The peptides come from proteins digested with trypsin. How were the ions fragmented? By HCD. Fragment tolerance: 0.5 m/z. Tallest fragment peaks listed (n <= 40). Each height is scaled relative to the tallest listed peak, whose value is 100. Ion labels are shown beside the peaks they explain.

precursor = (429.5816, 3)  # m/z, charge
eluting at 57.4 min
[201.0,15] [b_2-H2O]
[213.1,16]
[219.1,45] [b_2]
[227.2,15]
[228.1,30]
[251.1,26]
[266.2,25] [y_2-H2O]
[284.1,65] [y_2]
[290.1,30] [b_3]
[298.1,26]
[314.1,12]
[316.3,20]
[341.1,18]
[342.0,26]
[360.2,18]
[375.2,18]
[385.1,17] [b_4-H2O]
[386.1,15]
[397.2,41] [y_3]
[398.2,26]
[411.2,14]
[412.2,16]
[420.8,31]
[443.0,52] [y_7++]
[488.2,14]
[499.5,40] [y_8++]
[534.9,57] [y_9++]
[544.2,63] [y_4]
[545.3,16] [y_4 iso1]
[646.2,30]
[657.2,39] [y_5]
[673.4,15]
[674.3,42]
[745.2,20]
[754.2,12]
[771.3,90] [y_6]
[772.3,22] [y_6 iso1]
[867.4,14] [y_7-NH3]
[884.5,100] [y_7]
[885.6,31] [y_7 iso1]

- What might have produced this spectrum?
  SMALLNLFLHK (prob. 0.99)

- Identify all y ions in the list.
  y2, y3, y4, y5, y6, y7, y8 and y9.

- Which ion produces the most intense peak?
  mz=884.5; ion=y_7; description=the last 7 residues (LNLFLHK), charge 1+